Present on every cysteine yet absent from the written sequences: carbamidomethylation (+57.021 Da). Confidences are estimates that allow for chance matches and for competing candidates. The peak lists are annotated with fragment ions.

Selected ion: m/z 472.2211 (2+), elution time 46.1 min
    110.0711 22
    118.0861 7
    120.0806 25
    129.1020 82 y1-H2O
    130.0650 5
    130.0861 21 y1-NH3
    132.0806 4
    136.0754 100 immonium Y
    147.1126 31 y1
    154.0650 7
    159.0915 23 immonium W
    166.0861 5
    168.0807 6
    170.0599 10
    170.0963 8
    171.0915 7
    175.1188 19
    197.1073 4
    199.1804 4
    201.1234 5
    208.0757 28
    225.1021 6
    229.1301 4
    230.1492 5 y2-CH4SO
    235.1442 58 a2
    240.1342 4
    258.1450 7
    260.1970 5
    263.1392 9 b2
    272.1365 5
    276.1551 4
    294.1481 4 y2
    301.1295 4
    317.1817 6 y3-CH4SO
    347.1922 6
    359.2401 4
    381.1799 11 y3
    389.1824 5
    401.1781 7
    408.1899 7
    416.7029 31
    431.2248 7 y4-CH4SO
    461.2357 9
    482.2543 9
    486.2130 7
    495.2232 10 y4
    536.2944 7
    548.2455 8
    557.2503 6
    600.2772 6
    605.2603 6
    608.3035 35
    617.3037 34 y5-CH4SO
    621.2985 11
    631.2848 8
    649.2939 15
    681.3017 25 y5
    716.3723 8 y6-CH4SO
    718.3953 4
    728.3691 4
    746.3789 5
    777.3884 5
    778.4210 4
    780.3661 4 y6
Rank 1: YVWNSM(+15.99)K
Certainty: 99%
Could also be: none
Molecular formula: C43H62N10O12S; Matched intensity: 52%; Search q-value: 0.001; Neutral mass: 942.428 Da

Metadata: The digest was prepared with trypsin. How were the spectra acquired? On Orbitrap Exploris 480, using HCD.